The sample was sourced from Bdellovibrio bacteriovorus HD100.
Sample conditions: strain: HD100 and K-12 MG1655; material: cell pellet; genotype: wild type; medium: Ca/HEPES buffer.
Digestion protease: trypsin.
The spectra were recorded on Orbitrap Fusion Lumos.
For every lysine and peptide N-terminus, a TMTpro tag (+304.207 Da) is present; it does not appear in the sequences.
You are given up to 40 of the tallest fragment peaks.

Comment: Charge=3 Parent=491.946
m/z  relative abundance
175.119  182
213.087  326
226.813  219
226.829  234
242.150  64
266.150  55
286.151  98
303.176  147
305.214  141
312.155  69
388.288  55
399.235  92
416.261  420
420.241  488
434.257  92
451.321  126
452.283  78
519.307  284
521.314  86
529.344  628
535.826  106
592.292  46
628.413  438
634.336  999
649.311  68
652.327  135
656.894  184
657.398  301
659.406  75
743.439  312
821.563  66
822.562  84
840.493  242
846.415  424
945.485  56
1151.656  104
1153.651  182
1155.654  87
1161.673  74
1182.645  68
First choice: DVDPDVLLQR
Estimated probability: 99%
Mods: only the fixed ones | Formula: C58[13C]7H109N15[15N]2O21 | Calculated monoisotopic mass: 1472.8159 Da | Explained intensity: 68% | From protein: Lipoprotein (Bd1804, Q6MM41) | Species: Bdellovibrio bacteriovorus | Precursor neutral mass: 1472.816 Da | Stretches of unproven order: none
Fragment matches: 175.119 y1, 213.087 internal DP, 242.150 internal LQ, 286.151 y2-NH3, 303.176 y2, 305.214 whole tag, 312.155 internal VDP, 399.235 y3-NH3, 416.261 y3, 420.241 b1, 519.307 b2, 529.344 y4, 628.413 y5, 634.336 b3, 743.439 y6, 840.493 y7, 846.415 b5, 945.485 b6